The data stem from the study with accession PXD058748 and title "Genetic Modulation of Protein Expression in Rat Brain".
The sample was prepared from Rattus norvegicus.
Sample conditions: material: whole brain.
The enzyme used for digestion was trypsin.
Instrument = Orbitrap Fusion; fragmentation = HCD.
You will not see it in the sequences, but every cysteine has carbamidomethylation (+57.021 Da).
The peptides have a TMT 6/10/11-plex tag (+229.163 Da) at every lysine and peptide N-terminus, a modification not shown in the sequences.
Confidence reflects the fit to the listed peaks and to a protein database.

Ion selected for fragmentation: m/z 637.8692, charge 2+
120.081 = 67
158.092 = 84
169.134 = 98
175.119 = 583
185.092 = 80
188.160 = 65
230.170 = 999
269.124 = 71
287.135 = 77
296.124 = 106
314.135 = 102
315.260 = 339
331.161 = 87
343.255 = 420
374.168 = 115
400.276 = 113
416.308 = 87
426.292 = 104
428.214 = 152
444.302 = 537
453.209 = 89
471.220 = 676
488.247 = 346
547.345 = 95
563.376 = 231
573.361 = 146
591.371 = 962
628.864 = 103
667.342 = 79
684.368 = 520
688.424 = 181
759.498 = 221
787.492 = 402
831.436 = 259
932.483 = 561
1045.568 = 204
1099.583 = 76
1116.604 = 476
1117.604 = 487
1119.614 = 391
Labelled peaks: y1 +R 175.119; y4 +PSE 488.247; y6 +PV 684.368; y7 +F 831.436; y8 +T 932.483; b1 +L 343.255; b2 +T 444.302; b3 +F 591.371; b4 +P 688.424; b5 +V 787.492; y1-17 158.092; y2-17 287.135; y3-17 374.168; y4-17 471.220; y6-17 667.342; b2-18 426.292; b3-18 573.361; a1 315.260; a2 416.308; a3 563.376; a5 759.498; p-18^2+ 628.864; int PS 185.092; int PSE-18 296.124; int PSE 314.135; imm(F) 120.081; whole tag 230.170
Candidates, best first: {"LTFPVPSER": "99%"}
Elemental formula: C56[13C]4H96N13[15N]O16 | Calculated mass: 1273.7233 Da | Backbone bonds with an ion: 6 of 8 | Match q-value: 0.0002 | Protein match: Membrane-associated phosphatidylinositol transfer protein 1 (Pitpnm1, Q5U2N3) | Residues: 979-987 | Organism: Rattus norvegicus